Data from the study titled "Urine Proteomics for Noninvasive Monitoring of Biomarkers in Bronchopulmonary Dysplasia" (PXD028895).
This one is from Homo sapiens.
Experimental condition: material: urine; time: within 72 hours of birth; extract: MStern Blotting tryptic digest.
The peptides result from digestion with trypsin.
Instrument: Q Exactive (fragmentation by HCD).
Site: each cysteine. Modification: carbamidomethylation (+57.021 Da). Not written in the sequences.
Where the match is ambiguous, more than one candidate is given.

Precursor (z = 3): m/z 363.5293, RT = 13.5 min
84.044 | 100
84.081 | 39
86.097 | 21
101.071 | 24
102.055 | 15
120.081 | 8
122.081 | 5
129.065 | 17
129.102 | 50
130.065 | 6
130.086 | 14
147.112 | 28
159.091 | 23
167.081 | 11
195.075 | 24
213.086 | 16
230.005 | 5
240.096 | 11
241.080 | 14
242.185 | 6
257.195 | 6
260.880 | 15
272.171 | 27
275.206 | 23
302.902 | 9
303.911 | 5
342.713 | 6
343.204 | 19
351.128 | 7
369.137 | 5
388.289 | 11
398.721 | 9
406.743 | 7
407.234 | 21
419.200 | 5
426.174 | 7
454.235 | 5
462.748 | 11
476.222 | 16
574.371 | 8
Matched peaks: 147.112 = y1+, 275.206 = y2+, 388.289 = y3+, 574.371 = y4+, 129.102 = y1-H2O+, 130.086 = y1-NH3+, 257.195 = y2-H2O+, 343.204 = y5-NH3++, 407.234 = y6-NH3++, 241.080 = b2-H2O+, 369.137 = b3-H2O+, 102.055 = a1+, 84.044 = E-H2O immonium, 84.081 = K-NH3 immonium, 86.097 = L/I immonium, 101.071 = Q immonium, 159.091 = W immonium
Top candidate: EEQQWIKK
ID confidence: secure, 99%
Other possibilities: n/a
Mods: none
Calculated mass: 1087.5662 Da
Precursor mass error: -0.1 ppm
Matched intensity: 64%
Cleavages seen: 4 of 7
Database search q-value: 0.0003
Protein's organism: Homo sapiens
Order not shown by the fragments: E1-Q4